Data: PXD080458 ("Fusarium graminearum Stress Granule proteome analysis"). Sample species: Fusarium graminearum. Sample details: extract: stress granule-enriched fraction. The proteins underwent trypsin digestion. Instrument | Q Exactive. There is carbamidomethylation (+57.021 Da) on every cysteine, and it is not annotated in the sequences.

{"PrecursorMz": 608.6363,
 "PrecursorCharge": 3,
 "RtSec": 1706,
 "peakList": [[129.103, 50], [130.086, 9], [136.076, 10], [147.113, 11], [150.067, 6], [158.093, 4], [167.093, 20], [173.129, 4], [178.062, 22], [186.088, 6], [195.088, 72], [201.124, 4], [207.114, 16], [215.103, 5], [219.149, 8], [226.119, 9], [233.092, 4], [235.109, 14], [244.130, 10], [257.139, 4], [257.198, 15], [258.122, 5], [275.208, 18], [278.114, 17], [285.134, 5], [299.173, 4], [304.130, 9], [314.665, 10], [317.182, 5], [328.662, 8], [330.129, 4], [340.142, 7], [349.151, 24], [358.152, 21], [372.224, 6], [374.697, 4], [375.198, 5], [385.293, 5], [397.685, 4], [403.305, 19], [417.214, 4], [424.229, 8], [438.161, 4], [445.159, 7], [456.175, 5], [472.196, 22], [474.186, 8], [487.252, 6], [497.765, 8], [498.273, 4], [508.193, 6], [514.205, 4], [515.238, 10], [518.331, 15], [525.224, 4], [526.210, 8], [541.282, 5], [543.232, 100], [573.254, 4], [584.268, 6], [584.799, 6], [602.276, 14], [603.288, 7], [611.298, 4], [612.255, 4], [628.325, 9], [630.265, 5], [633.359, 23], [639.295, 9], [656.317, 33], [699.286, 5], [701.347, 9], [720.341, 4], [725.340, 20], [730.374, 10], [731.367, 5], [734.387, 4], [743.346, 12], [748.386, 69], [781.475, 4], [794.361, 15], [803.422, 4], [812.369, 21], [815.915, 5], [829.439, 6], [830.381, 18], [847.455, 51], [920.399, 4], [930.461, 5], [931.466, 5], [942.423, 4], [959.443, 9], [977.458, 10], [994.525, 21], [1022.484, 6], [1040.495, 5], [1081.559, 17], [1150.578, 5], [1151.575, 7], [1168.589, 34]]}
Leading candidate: GHYNAISSFVDDDKKK - 99%
Molecular formula: C80H122N22O27; Theoretical neutral mass: 1822.8850 Da; Precursor error: +1.1 ppm; Matched intensity: 81%; Backbone bonds with an ion: 14 of 15; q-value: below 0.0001; Protein: Rho GDP-dissociation inhibitor (FUG_LOCUS337095, A0A2H3HAJ3); Residues: 169-184
Ions assigned: b5 at 543.232, b2 at 195.088, y6 at 748.386, y7 at 847.455, y1-H2O at 129.103, y10 at 1168.589, b6 at 656.317, internal YNA at 349.151, y5 at 633.359, b4 at 472.196, y8 at 994.525, b3 at 358.152, b8-H2O at 812.369, a2 at 167.093, b7-H2O at 725.340, y3 at 403.305, y2 at 275.208, b8 at 830.381, internal YN at 278.114, y9 at 1081.559, internal SF-CO at 207.114, y2-H2O at 257.198, y4 at 518.331, internal SF at 235.109, b7 at 743.346, y1 at 147.113, a5 at 515.238, b9 at 977.458, imm. Y at 136.076, y6-H2O at 730.374, internal DK at 244.130, b9-H2O at 959.443, y1-NH3 at 130.086, b6-NH3 at 639.295, a6 at 628.325, b6++ at 328.662, b5-NH3 at 526.210, y7++ at 424.229, internal DDDK at 474.186, y8++ at 497.765, internal VDDD at 445.159, y10-H2O isotope at 1151.575, b3-H2O at 340.142, internal DDKK at 487.252, internal NA at 186.088, y7-H2O at 829.439, internal DKK at 372.224, y10++ at 584.799, y6-NH3 at 731.367, y10-H2O at 1150.578, y3-H2O at 385.293, y9++ at 541.282, internal VD at 215.103, y5++ at 317.182, b5-H2O at 525.224, internal NAI at 299.173, y6++ at 374.697, internal IS-CO at 173.129, internal NA-CO at 158.093, internal IS at 201.124, internal VDD at 330.129